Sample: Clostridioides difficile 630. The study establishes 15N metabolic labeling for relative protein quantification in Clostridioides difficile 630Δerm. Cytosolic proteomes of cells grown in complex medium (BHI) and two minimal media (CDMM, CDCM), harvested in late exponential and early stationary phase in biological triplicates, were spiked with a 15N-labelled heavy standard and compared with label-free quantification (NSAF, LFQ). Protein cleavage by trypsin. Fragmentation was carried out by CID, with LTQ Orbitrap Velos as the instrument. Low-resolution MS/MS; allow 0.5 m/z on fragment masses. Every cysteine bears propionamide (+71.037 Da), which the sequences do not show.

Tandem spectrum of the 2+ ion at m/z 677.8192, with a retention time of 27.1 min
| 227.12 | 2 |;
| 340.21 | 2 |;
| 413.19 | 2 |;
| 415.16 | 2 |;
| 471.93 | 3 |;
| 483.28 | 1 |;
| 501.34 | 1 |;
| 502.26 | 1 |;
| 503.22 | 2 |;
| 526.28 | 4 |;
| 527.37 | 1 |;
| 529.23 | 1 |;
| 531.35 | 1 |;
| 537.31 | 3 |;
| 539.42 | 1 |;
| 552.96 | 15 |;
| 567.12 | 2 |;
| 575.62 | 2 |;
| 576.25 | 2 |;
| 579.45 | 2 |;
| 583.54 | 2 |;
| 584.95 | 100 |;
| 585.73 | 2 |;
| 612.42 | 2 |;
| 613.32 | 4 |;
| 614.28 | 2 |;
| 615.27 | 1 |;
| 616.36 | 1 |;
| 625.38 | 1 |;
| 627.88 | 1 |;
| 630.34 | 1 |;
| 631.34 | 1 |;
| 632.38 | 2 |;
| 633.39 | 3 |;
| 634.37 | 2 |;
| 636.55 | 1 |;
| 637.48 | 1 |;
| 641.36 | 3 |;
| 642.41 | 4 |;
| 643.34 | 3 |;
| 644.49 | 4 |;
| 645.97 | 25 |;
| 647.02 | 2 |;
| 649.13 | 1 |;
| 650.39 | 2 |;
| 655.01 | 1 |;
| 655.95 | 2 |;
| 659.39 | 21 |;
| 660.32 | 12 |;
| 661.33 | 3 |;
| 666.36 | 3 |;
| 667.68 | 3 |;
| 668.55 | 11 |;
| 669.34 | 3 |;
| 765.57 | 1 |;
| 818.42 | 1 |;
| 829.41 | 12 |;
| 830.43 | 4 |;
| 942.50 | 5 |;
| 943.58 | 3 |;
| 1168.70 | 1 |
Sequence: ADPEIYESM(ox)KR
ID confidence: 99%
Other candidates: -
Calculated mass: 1353.6235 Da
Share of listed intensity explained: 52%
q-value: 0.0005
Source protein: Serine hydroxymethyltransferase (glyA, Q183G0)
Protein positions: 8-18
Fragment ions:
ion	m/z
b4	413.19
y6^2	415.16
y7^2	471.93
b5	526.28
b5 iso1	527.37
y4	537.31
y9^2	584.95
y10-H2O^2	633.39
y10^2	642.41
y5	666.36
parent-H2O^2	668.55
b7	818.42
y6	829.41
y6 iso1	830.43
y7	942.50
y7 iso1	943.58